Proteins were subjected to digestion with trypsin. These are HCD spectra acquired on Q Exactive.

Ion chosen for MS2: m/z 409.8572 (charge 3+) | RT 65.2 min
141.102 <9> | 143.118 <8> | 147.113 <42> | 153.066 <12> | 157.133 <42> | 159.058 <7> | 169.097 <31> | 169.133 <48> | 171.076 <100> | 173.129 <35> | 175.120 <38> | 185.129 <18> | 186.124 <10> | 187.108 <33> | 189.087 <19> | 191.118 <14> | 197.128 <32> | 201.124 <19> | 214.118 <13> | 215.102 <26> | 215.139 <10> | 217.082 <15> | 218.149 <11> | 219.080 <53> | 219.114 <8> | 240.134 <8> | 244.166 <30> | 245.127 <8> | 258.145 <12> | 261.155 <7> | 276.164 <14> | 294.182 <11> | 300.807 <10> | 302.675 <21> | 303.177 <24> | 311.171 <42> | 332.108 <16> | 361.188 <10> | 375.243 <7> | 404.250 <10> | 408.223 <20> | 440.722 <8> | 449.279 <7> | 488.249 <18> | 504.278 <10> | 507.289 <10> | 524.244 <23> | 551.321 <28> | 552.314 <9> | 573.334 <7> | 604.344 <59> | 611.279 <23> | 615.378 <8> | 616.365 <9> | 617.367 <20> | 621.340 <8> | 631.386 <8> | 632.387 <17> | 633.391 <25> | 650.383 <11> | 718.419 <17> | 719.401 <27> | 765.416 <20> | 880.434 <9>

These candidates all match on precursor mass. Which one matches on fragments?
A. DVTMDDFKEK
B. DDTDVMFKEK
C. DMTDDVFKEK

Answer: C (DMTDDVFKEK). b and y ions matched to peaks: 5 for A, 5 for B and 8 for C.

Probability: 99%
What each peak is: y1 at 147.113; y3 at 404.250; y4 at 551.321; y4 2+ at 276.164; y5 at 650.383; y6 at 765.416; y7 at 880.434; y7 2+ at 440.722; y2-H2O at 258.145; y5-H2O at 632.387; a2 at 219.080